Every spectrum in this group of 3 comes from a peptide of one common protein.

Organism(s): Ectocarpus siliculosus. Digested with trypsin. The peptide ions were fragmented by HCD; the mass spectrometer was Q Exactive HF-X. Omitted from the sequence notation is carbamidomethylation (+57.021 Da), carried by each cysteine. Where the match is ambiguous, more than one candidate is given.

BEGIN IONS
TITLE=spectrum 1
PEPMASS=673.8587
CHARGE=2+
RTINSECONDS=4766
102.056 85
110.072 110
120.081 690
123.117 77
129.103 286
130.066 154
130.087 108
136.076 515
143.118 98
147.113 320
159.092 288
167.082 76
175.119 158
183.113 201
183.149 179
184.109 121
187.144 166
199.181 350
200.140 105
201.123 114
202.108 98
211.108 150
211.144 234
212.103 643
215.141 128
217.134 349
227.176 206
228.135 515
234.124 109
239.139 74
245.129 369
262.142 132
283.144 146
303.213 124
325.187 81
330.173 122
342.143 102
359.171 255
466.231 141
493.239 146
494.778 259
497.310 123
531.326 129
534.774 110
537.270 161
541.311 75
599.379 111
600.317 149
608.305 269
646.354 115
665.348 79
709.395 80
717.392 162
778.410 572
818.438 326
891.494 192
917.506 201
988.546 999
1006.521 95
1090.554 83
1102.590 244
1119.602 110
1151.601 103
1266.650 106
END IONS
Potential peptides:
- FPNPIGLAAGFDK - 99%
Identified fragments: 120.081 = immonium F; 129.103 = y1-H2O; 130.087 = y1-NH3; 147.113 = y1; 183.149 = internal PI-CO; 184.109 = internal PN-CO; 211.144 = internal PI; 212.103 = internal PN; 217.134 = a2; 245.129 = b2; 262.142 = y2; 325.187 = internal NPI; 342.143 = b3-NH3; 359.171 = b3; 466.231 = y4; 494.778 = y10++; 537.270 = y5; 608.305 = y6; 665.348 = precursor-NH3++; 778.410 = y8; 891.494 = y9; 988.546 = y10; 1102.590 = y11
Likely also present: LNFYTLDYAVTADLDRK [z=3] - 228.135 = b2; 303.213 = y2; 531.326 = y4; 646.354 = y5; 717.392 = y6; 818.438 = y7; 917.506 = y8; 1151.601 = y10

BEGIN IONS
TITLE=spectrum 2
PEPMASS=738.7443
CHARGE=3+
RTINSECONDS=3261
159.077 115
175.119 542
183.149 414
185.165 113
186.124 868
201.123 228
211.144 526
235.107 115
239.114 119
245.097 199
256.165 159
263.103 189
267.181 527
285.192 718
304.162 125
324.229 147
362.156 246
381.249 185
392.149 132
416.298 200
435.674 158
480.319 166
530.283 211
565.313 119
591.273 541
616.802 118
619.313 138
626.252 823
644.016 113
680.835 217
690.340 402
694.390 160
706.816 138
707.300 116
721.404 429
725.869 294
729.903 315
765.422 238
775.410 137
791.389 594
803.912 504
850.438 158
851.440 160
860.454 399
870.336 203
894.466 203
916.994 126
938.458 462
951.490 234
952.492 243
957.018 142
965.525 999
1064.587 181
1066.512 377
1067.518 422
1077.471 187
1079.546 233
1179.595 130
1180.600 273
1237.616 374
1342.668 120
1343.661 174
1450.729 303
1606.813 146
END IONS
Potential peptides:
- GKVPLIGVGGVGTGQEAYDKIR - 99%
Identified fragments: 159.077 = internal GT; 175.119 = y1; 183.149 = internal PL-CO; 186.124 = b2; 211.144 = internal PL; 235.107 = internal AY; 267.181 = b3-H2O; 285.192 = b3; 324.229 = internal PLI; 381.249 = internal PLIG; 416.298 = y3; 480.319 = internal PLIGV; 619.313 = y11++; 644.016 = y19+++; 694.390 = y5; 725.869 = y14++; 765.422 = y6; 775.410 = y15++; 803.912 = y16++; 851.440 = y17-H2O++; 860.454 = y17++; 894.466 = y7; 916.994 = y18++; 957.018 = y19-NH3++; 965.525 = y19++; 1079.546 = y9; 1180.600 = y10; 1237.616 = y11; 1450.729 = y14; 1606.813 = y16

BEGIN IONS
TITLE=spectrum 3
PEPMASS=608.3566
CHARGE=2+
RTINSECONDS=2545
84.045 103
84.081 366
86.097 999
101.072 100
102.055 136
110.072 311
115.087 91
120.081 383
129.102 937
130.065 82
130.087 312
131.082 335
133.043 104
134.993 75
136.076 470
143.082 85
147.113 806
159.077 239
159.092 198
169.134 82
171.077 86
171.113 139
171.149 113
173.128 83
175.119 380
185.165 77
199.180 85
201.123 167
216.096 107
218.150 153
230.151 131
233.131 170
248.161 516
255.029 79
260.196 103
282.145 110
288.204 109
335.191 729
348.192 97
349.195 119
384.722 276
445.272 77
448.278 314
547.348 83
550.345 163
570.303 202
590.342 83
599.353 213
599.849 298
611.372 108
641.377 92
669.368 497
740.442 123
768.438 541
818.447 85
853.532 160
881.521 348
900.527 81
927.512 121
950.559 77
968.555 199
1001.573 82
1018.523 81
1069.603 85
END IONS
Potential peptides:
- RDIANVVLSTK - 99%
Identified fragments: 84.081 = immonium K-NH3; 86.097 = immonium L/I; 129.102 = y1-H2O; 130.087 = y1-NH3; 147.113 = y1; 173.128 = internal LS-CO; 201.123 = internal LS; 230.151 = y2-H2O; 248.161 = y2; 335.191 = y3; 384.722 = b7++; 448.278 = y4; 547.348 = y5; 570.303 = b5; 599.353 = precursor-H2O++; 599.849 = precursor-NH3++; 641.377 = a6; 669.368 = b6; 740.442 = a7; 768.438 = b7; 853.532 = a8; 881.521 = b8; 968.555 = b9; 1069.603 = b10

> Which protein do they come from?
Dihydroorotate dehydrogenase (quinone), mitochondrial (Esi_0000_0145, D8LB11).

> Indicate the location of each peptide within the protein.
FPNPIGLAAGFDK (147-159), RDIANVVLSTK (327-337), GKVPLIGVGGVGTGQEAYDKIR (387-408).

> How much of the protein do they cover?
10% of the protein: 46 of 464 residues.